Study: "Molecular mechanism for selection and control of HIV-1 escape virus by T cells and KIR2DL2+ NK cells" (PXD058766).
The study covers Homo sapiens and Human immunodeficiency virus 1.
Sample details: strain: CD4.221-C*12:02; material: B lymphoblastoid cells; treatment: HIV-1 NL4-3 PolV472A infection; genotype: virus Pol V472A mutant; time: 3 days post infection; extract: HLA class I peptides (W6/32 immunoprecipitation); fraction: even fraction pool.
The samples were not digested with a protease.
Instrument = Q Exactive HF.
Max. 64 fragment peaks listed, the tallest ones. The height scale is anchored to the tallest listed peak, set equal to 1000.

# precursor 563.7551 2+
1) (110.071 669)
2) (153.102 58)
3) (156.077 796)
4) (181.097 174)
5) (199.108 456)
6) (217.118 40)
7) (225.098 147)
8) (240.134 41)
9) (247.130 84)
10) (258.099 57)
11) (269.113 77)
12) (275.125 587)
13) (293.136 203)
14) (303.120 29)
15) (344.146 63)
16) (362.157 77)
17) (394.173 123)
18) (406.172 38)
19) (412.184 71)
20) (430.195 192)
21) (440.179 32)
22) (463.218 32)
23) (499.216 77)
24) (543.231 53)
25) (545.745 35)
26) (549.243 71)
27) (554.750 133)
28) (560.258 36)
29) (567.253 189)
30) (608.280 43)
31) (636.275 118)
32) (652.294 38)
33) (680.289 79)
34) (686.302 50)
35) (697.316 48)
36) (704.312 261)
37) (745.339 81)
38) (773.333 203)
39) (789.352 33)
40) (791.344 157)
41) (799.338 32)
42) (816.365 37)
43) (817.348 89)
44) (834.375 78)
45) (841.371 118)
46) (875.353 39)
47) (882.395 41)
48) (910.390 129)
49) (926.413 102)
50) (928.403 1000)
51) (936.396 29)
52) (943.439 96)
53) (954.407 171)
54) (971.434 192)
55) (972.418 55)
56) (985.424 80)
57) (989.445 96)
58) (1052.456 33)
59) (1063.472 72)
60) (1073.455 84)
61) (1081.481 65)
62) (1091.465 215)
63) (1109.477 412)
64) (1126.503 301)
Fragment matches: 110.071 H immonium, 156.077 y1, 181.097 b2-18, 199.108 b2, 225.098 internal HS, 275.125 y2-18, 293.136 y2, 344.146 internal HSH-18, 362.157 internal HSH, 412.184 y3-18, 430.195 y3, 499.216 internal HSHH, 549.243 y4-18, 554.750 p-18^2, 560.258 b5, 567.253 y4, 697.316 b6, 704.312 y5, 773.333 y6-18, 791.344 y6, 816.365 b7-18, 834.375 b7, 910.390 y7-18, 928.403 y7, 943.439 a8, 971.434 b8, 1126.503 p
Leading candidate: PTHSHHHHH
Match probability: 75%
Also possible: other, probability 25%
Precursor neutral mass: 1125.496 Da